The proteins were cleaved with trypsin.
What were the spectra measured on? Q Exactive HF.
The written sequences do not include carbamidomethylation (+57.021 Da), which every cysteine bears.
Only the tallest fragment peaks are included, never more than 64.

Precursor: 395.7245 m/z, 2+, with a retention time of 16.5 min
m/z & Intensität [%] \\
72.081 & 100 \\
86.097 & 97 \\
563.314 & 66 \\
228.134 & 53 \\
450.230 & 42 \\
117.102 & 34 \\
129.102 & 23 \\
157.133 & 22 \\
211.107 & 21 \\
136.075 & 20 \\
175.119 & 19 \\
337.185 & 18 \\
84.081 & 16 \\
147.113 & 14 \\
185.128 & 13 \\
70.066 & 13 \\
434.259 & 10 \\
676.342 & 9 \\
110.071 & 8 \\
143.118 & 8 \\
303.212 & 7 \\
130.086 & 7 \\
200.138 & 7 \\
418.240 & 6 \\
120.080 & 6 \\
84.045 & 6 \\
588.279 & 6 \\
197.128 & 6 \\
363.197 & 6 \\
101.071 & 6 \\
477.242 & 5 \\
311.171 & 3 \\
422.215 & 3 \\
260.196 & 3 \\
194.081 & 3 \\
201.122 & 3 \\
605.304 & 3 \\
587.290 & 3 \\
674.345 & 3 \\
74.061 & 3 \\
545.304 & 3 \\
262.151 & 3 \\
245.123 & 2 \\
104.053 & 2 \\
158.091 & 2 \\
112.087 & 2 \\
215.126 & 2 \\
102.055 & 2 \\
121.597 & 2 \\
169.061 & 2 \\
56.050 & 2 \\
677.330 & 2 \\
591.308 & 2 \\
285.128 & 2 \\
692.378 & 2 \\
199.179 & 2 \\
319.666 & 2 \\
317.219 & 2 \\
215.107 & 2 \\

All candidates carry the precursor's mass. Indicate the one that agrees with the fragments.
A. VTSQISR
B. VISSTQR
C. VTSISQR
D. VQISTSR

Chosen: D (VQISTSR). Matched b and y ions by option: 3 for A, 1 for B, 2 for C and 6 for D.

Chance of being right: 0.98
Marked peaks: 72.08 [imm V], 86.10 [imm L/I], 563.31 [y5], 228.13 [b2], 450.23 [y4], 211.11 [b2-NH3], 175.12 [y1], 337.19 [y6-H2O²⁺], 200.14 [a2], 84.05 [imm Q-NH3], 363.20 [y3], 101.07 [imm Q], 201.12 [IS internal], 674.35 [y6-NH3], 74.06 [imm T], 545.30 [y5-H2O], 262.15 [y2], 245.12 [y2-NH3], 158.09 [y1-NH3], 112.09 [imm R-NH3]